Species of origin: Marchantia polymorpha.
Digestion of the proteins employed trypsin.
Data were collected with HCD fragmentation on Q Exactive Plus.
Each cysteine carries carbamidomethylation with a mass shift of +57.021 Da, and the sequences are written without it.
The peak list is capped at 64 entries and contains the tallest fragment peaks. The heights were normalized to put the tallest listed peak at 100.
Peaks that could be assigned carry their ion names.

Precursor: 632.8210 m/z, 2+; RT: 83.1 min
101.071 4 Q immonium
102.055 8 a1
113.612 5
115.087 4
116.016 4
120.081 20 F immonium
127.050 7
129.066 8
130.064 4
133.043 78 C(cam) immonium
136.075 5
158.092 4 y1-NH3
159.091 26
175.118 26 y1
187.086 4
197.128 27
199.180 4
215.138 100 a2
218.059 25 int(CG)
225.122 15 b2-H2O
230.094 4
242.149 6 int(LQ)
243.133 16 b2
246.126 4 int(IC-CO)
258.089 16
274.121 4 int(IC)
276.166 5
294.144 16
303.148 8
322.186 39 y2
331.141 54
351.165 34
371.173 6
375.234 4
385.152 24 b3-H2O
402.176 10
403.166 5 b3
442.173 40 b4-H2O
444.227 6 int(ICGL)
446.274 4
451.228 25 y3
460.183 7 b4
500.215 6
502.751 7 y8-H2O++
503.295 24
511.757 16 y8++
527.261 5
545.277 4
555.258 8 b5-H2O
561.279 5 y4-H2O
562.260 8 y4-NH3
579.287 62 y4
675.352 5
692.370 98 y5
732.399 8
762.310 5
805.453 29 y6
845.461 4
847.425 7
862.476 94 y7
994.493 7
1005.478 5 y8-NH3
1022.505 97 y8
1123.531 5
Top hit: EICGLLQEFR (0.99)
Calculated monoisotopic mass: 1263.6282 Da
Precursor mass error: -0.6 ppm
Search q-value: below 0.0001
Another precursor seems to contribute: SGWAPCIEFDTQGAVTR (3+), giving 276.17 [y2], 331.14 [b3], 375.23 [y3], 402.18 [b4], 446.27 [y4], 503.30 [y5], 732.40 [y7], 847.43 [y8], 994.49 [y9], 1123.53 [y10]